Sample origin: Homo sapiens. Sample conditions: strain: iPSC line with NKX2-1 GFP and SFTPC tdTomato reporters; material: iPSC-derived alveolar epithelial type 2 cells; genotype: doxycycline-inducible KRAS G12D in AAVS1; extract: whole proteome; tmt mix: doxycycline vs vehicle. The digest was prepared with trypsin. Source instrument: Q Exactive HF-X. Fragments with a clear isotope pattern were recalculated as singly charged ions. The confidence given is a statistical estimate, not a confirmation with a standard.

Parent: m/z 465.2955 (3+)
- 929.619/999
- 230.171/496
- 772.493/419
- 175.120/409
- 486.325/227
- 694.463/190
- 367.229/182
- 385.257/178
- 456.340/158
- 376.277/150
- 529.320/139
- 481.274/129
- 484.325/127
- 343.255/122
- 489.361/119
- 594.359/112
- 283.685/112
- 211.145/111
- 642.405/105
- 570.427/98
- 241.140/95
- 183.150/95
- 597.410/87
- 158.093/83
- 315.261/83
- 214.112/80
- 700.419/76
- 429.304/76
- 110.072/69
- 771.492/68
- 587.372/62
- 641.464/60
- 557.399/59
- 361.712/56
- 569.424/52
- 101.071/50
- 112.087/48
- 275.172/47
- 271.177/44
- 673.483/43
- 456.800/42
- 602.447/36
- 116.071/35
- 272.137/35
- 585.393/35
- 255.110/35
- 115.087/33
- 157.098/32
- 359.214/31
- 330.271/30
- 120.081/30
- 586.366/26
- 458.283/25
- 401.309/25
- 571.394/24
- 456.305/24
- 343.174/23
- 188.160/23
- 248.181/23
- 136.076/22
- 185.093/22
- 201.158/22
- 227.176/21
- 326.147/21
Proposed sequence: K(+229.16)AGVDPLVPLR (95%)
Precursor error: -0.6 ppm | Source protein: N-acetyl-D-glucosamine kinase (NAGK, Q9UJ70) | Protein positions: 59-69 | Organism: Homo sapiens | Precursor neutral mass: 1392.865 Da
Fragment matches:
- 929.619/999 unassigned
- 230.171/496 whole tag
- 772.493/419 unassigned
- 175.120/409 y1
- 486.325/227 b3
- 694.463/190 y6
- 367.229/182 unassigned
- 385.257/178 y3
- 456.340/158 unassigned
- 376.277/150 unassigned
- 529.320/139 unassigned
- 481.274/129 unassigned
- 484.325/127 y4
- 343.255/122 unassigned
- 489.361/119 unassigned
- 594.359/112 unassigned
- 283.685/112 unassigned
- 211.145/111 unassigned
- 642.405/105 unassigned
- 570.427/98 unassigned
- 241.140/95 unassigned
- 183.150/95 unassigned
- 597.410/87 y5
- 158.093/83 y1-NH3
- 315.261/83 unassigned
- 214.112/80 unassigned
- 700.419/76 b5
- 429.304/76 b2
- 110.072/69 unassigned
- 771.492/68 unassigned
- 587.372/62 unassigned
- 641.464/60 unassigned
- 557.399/59 a4
- 361.712/56 unassigned
- 569.424/52 unassigned
- 101.071/50 unassigned
- 112.087/48 imm. R-NH3
- 275.172/47 unassigned
- 271.177/44 y2-NH3
- 673.483/43 unassigned
- 456.800/42 unassigned
- 602.447/36 unassigned
- 116.071/35 unassigned
- 272.137/35 unassigned
- 585.393/35 b4
- 255.110/35 unassigned
- 115.087/33 unassigned
- 157.098/32 unassigned
- 359.214/31 unassigned
- 330.271/30 a1
- 120.081/30 unassigned
- 586.366/26 unassigned
- 458.283/25 unassigned
- 401.309/25 a2
- 571.394/24 unassigned
- 456.305/24 unassigned
- 343.174/23 unassigned
- 188.160/23 unassigned
- 248.181/23 unassigned
- 136.076/22 unassigned
- 185.093/22 unassigned
- 201.158/22 unassigned
- 227.176/21 unassigned
- 326.147/21 unassigned